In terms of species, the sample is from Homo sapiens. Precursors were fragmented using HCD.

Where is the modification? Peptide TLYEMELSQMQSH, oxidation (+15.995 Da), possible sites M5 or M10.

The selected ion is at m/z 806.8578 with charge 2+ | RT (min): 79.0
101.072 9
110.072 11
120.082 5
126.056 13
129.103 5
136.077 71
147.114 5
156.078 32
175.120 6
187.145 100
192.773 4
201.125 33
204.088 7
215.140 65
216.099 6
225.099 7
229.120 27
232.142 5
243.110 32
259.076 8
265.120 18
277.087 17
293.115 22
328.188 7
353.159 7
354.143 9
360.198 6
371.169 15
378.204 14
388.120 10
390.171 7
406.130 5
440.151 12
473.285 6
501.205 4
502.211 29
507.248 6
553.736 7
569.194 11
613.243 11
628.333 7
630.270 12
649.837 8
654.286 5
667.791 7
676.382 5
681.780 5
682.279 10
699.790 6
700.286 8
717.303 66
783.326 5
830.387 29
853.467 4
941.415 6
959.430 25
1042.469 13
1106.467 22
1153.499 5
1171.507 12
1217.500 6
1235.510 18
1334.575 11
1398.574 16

Site: M5. Peptide: TLYEM(ox)ELSQMQSH. Putting the modification on M5 matches y4 at 502.211, y6 at 717.303 and y7 at 830.387; putting it on M10 does not.

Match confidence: 99%
What each peak is:
101.072 → imm. Q
110.072 → imm. H
136.077 → imm. Y
156.078 → y1
187.145 → a2
201.125 → internal LS
215.140 → b2
216.099 → internal SQ
225.099 → y2-H2O
243.110 → y2
259.076 → internal EM(ox)-H2O
265.120 → internal YE-CO
277.087 → internal EM(ox)
293.115 → internal YE
353.159 → y3-H2O
354.143 → y3-NH3
371.169 → y3
378.204 → b3
388.120 → internal EM(ox)E-H2O
390.171 → internal M(ox)EL
406.130 → internal EM(ox)E
440.151 → internal YEM(ox)
502.211 → y4
507.248 → b4
553.736 → y9(2+)
569.194 → internal YEM(ox)E
613.243 → y5-NH3
630.270 → y5
654.286 → b5
667.791 → y11-CH4SO(2+)
699.790 → y11(2+)
700.286 → y11(2+) isotope
717.303 → y6
783.326 → b6
830.387 → y7
941.415 → y8-H2O
959.430 → y8
1042.469 → y9-CH4SO
1106.467 → y9
1171.507 → y10-CH4SO
1217.500 → y10-H2O
1235.510 → y10
1334.575 → y11-CH4SO
1398.574 → y11